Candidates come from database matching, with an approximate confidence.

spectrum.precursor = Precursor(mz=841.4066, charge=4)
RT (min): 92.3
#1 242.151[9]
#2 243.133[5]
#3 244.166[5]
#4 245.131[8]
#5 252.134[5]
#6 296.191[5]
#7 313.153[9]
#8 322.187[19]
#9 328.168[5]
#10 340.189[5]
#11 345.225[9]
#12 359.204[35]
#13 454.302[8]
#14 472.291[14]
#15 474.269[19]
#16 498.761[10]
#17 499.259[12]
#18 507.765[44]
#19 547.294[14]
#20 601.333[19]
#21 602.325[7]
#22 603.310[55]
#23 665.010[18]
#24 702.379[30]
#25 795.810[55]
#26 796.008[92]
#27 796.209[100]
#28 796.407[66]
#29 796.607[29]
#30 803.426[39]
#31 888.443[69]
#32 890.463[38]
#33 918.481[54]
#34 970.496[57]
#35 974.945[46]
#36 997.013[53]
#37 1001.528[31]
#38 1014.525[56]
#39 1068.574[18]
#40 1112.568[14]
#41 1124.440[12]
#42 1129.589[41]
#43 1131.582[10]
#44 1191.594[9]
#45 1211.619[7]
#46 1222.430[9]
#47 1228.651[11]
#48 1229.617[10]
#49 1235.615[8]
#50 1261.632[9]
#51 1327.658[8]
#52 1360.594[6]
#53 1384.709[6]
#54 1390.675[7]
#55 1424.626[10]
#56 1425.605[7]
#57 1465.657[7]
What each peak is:
359.204  y3 +PSR
472.291  y4 +I
601.333  y5 +E
888.443  y8 +SAE
1001.528  y9 +L
1129.589  y10 +Q
1228.651  y11 +V
328.168  b3 +MPV
1424.626  b12
974.945  b17 2+
1112.568  y10-NH3
1211.619  y11-NH3
340.189  internal EIP
Putative IDs:
1. MPVGDFFEERDTPEGLQWVQLSAEEIPSR: 0.90
PTMs: none
Formula: C149H224N38O49S
Error: +1.4 ppm
Share of listed intensity explained: 23%
Cleavages seen: 10 of 28
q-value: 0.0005
Organism: Mus musculus
Precursor neutral mass: 3361.597 Da
Order not shown by the fragments: M1-V3, G4-T12, P13-Q17, S22-E24, P27-R29

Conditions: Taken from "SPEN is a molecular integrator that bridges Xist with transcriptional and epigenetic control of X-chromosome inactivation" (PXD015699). organism=Mus musculus. The proteins had been digested by trypsin. Spectra were acquired by HCD fragmentation; the instrument was Q Exactive HF-X.